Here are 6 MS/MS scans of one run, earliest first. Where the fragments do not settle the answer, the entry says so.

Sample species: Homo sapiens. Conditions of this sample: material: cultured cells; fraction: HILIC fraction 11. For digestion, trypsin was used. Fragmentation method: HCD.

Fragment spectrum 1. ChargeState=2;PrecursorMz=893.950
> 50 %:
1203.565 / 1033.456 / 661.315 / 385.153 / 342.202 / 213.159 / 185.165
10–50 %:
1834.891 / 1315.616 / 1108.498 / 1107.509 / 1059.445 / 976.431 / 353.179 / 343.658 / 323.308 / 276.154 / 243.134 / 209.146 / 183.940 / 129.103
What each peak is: {"276.154": "y2 +EK", "661.315": "y6", "976.431": "y8 +WE", "1033.456": "y9 +G", "1203.565": "y11 +GL", "213.159": "b2 +VL", "342.202": "b3 +E", "129.103": "y1-H2O", "185.165": "a2", "243.134": "LE internal"}
Suggested sequence: VLELQGLGWEGQEAEK at M+1 (0.55) / VLELQ(deam)GLGWEGQEAEK (0.35)

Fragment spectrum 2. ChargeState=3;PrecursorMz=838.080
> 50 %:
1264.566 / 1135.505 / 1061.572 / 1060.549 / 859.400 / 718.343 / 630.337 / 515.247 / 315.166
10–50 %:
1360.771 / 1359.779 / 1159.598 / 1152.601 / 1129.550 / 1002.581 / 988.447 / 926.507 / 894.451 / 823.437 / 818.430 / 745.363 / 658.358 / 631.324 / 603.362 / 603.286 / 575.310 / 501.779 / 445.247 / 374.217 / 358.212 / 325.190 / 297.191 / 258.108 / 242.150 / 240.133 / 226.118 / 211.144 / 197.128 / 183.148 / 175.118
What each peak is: {"175.118": "y1 +R", "374.217": "y4 +GAA", "445.247": "y5 +A", "630.337": "y7 +GQ", "745.363": "y8 +D", "859.400": "y9 +N", "988.447": "y10 +E", "1135.505": "y11 +F", "1264.566": "y12 +E", "818.430": "b7", "501.779": "b9++ +IA", "575.310": "b10++ +F"}
Suggested sequence: (carb)-LVPGRHDIAFVEFENDGQAGAAR (0.99)

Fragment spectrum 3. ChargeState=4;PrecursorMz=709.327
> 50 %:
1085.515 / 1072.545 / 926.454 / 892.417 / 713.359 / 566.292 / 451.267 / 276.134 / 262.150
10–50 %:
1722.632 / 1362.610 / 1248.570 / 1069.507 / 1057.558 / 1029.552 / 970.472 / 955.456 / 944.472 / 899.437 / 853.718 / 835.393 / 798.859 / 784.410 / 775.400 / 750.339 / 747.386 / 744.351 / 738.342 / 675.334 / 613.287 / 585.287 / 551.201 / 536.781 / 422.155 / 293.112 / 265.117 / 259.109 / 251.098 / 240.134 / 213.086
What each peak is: {"451.267": "y3 +YLR", "566.292": "y4 +D", "713.359": "y5 +F", "899.437": "y6 +W", "970.472": "y7 +A", "1085.515": "y8 +D", "1248.570": "y9 +Y", "1362.610": "y10 +N", "750.339": "y11++ +H", "798.859": "y12++ +P", "955.456": "y15++ +KAN", "1069.507": "y17++ +EV", "853.718": "y20+++ +YEE", "276.134": "b2 +FQ", "259.109": "b2-NH3", "265.117": "YE-CO internal", "293.112": "YE internal", "422.155": "YEE internal", "551.201": "YEEE internal"}
Suggested sequence: FQYEEEVKANPHNYDAWFDYLR (0.99)

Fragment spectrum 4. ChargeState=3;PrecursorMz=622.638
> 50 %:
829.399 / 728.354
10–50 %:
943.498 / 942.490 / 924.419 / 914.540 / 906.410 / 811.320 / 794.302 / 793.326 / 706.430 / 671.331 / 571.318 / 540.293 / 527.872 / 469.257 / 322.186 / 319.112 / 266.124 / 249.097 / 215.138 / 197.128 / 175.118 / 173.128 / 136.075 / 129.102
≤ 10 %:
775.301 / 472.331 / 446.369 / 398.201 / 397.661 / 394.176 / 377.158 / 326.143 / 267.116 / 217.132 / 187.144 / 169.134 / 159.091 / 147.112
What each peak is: {"175.118": "y1 +R", "322.186": "y2 +F", "469.257": "y3 +F", "540.293": "y4 +A", "671.331": "y5 +M", "728.354": "y6 +G", "829.399": "y7 +T", "942.490": "y8 +L", "266.124": "b2 +QH", "394.176": "b3 +Q", "811.320": "b8", "924.419": "b9 +L", "249.097": "b2-NH3", "377.158": "b3-NH3", "793.326": "b8-H2O", "794.302": "b8-NH3", "397.661": "b8-NH3++", "906.410": "b9-H2O", "187.144": "LT-CO internal", "197.128": "LT-H2O internal", "215.138": "LT internal"}
Suggested sequence: QHQAGSDSLLTGMAFFR (0.99)

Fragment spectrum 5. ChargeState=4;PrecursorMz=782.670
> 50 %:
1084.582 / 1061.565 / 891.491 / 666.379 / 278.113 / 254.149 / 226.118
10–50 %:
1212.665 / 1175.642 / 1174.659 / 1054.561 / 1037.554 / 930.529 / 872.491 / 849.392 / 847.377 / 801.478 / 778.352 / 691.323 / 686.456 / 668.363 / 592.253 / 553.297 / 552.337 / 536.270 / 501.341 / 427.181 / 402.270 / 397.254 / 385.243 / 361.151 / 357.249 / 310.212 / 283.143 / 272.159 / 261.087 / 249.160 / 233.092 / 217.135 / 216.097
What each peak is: {"397.254": "y3 +HIK", "872.491": "y7", "1084.582": "y9 +PD", "1212.665": "y10 +K", "310.212": "b3 +IPV", "552.337": "b5 +IE", "666.379": "b6 +N", "891.491": "b8 +PQ", "1054.561": "b9 +Y", "1061.565": "b19-H2O++", "254.149": "GIT-H2O internal", "272.159": "GIT internal", "553.297": "PVIEN internal"}
Suggested sequence: IPVIENPQYFGITNSQLKPDTFVQHIK at M+1 (0.50) / IPVIENPQYFGITN(deam)SQLKPDTFVQHIK (0.20) / IPVIENPQYFGITNSQ(deam)LKPDTFVQHIK (0.15)

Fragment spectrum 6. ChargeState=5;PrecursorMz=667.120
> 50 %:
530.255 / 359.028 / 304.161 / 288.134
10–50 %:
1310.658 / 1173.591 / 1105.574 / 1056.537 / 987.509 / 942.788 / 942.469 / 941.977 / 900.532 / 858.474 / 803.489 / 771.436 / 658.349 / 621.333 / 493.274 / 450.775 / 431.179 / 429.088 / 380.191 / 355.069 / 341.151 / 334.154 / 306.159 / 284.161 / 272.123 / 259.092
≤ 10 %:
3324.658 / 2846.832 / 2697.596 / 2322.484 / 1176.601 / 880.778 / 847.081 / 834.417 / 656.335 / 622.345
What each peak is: {"304.161": "y2 +ER", "530.255": "y4 +PE", "658.349": "y5 +K", "771.436": "y6 +L", "858.474": "y7 +S", "987.509": "y8 +E", "1173.591": "y9 +W", "1310.658": "y10 +H", "834.417": "y13++ +DIQ(deam)", "941.977": "y15++ +SK", "1105.574": "y18++ +VDL", "847.081": "y21+++ +AEE", "880.778": "y22+++ +T", "942.788": "y23+++ +W", "272.123": "b3 +AEA", "341.151": "b4-H2O", "259.092": "EE internal", "288.134": "WT internal", "306.159": "FW-CO internal", "334.154": "FW internal", "380.191": "IQ(deam)H internal", "431.179": "TAEE internal"}
Suggested sequence: AEASFWTAEEVDLSKDIQ(deam)HWESLKPEER (0.99)